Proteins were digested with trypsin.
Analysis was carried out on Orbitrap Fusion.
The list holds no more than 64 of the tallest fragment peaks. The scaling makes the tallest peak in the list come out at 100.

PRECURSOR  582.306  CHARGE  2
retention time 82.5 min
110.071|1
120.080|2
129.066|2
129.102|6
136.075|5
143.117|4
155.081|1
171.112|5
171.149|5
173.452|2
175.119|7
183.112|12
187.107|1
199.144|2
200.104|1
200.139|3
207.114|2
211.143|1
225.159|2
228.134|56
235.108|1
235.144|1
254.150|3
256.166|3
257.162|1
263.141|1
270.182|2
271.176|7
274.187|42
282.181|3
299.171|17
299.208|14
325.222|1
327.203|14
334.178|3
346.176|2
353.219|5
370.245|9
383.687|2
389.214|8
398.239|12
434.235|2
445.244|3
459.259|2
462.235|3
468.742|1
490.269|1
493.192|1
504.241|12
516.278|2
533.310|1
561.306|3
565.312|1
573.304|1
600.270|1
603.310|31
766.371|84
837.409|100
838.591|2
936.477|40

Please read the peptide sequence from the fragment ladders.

With a charge of 2+, the precursor at m/z 582.306 amounts to 1162.597 Da as a neutral molecule.

y ions read from the C-terminal end; the starting point is water plus a proton (19.018):
y1 175.119: +156.101 = R
y2 274.187: +99.068 = V
y3 389.214: +115.027 = D
y4 504.241: +115.027 = D
y5 603.310: +99.069 = V
y6 766.371: +163.061 = Y
y7 837.409: +71.038 = A
y8 936.477: +99.068 = V
Last y ion to MH+: 227.13 = a gap that may be A + R, or L/I + N, or Q + V (this step gives no order)

b series, N-terminal residue first, counted from a proton (1.007):
b ion 129.066: +128.059 = a gap that may be Q, or A + G (this step gives no order)
b ion 228.134: +99.068 = V
b ion 327.203: +99.069 = V
b ion 398.239: +71.036 = A
b ion 561.306: +163.067 = Y

These steps get as far as [128.059]VVAYVDDVR, leaving the gaps open.

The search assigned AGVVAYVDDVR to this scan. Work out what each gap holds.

- AG: calculated 128.059, observed 128.059
Whole peptide: calculated 1162.598 Da, measured 1162.597.

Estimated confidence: 99%
Assigned peaks:
175.119,y1
274.187,y2
389.214,y3
504.241,y4
603.310,y5
766.371,y6
383.687,y6 2+
837.409,y7
936.477,y8
468.742,y8 2+
129.066,b2
228.134,b3
327.203,b4
398.239,b5
561.306,b6
257.162,y2-NH3
200.139,a3
299.208,a4
370.245,a5
533.310,a6
573.304,parent-H2O 2+
143.117,internal-VA-CO
171.112,internal-VA
171.149,internal-VV-CO
199.144,internal-VV
207.114,internal-AY-CO
235.108,internal-AY
235.144,internal-YV-CO
256.166,internal-GVV
263.141,internal-YV
270.182,internal-VVA
334.178,internal-VAY
493.192,internal-YVDD
136.075,immonium Y